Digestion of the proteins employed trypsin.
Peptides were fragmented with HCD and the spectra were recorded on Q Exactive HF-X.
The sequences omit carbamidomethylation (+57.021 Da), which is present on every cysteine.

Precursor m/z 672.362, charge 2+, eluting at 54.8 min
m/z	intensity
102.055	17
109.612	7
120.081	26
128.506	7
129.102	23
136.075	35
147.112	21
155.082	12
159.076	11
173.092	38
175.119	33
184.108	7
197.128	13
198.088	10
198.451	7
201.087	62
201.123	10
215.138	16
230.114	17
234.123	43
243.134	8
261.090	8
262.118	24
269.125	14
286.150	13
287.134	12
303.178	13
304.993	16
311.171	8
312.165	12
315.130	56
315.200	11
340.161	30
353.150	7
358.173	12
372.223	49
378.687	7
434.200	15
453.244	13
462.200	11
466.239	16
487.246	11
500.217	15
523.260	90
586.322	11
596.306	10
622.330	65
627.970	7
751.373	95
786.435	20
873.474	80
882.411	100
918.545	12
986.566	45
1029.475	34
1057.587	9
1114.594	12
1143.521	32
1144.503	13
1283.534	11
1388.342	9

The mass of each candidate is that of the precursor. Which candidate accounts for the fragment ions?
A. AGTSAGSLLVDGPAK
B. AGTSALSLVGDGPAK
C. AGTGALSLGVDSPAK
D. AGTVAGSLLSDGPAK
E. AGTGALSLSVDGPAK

The answer is E. Per candidate, the matched b and y ions number 7 for A, 6 for B, 10 for C, 6 for D and 13 for E.

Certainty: firm
Assignments:
mz,ion
129.102,y1-H2O+
147.112,y1+
201.123,y2-NH3+
230.114,b3+
269.125,b4-H2O+
287.134,b4+
315.200,y3+
340.161,b5-H2O+
358.173,b5+
372.223,y4+
453.244,b6-H2O+
487.246,y5+
586.322,y6+
786.435,y8+
873.474,y9+
986.566,y10+
1057.587,y11+
1114.594,y12+
Another precursor seems to contribute: AENFMEVGYQR/2 at m/z 672.31, with y1+ 175.119, b2+ 201.087, y2+ 303.178, b3+ 315.130, b4+ 462.200, y3+ 466.239, y4+ 523.260, y5+ 622.330, y6+ 751.373, y7+ 882.411, y8+ 1029.475, y9+ 1143.521